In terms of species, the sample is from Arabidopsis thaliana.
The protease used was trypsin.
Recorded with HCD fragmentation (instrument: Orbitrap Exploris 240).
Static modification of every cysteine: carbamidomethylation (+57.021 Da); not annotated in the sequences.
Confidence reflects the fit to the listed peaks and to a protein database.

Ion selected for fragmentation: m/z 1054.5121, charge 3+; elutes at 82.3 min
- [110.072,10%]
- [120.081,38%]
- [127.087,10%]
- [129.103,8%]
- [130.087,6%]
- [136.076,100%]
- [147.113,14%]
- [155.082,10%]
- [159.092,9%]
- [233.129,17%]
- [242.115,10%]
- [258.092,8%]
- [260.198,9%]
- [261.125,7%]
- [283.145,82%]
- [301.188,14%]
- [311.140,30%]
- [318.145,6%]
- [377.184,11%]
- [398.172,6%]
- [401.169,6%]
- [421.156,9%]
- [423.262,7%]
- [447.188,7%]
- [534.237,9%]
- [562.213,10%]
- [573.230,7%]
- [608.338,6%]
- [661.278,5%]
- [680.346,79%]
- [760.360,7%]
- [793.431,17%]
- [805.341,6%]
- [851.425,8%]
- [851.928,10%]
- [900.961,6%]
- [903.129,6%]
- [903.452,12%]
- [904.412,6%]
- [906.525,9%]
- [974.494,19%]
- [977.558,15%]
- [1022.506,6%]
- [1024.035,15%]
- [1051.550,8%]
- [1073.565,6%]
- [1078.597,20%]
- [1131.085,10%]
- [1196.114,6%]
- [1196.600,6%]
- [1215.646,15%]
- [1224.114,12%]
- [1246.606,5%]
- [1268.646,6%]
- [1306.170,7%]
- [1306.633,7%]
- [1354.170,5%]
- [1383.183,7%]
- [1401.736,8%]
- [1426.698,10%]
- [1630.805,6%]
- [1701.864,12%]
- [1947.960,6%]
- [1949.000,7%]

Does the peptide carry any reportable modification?
No, there is none to report.

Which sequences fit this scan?
YFSGPYGEDVVFVANDWHTALLPCYLK
ID confidence: 0.99
Next best: none

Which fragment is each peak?
110.072 is imm. H, 120.081 is imm. F, 127.087 is GP-CO internal, 129.103 is y1-H2O, 130.087 is y1-NH3, 136.076 is imm. Y, 147.113 is y1, 155.082 is GP internal, 159.092 is imm. W, 233.129 is PY-CO internal, 242.115 is SGP internal, 258.092 is PC internal, 260.198 is y2, 261.125 is PY internal, 283.145 is a2, 311.140 is b2, 318.145 is GPY internal, 398.172 is b3, 401.169 is GEDV internal, 421.156 is PCY internal, 423.262 is y3, 447.188 is PYGE internal, 534.237 is b5-H2O, 562.213 is PYGED internal, 608.338 is y10++, 680.346 is y5, 793.431 is y6, 851.425 is y14++, 851.928 is y14++ iso1, 900.961 is y15++, 906.525 is y7, 974.494 is y16++, 977.558 is y8, 1024.035 is y17++, 1073.565 is y18++, 1078.597 is y9, 1131.085 is y19++, 1215.646 is y10, 1224.114 is y21++, 1354.170 is y23++, 1401.736 is y11, 1630.805 is y13, 1701.864 is y14, 1947.960 is y16

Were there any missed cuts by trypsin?
The peptide contains none.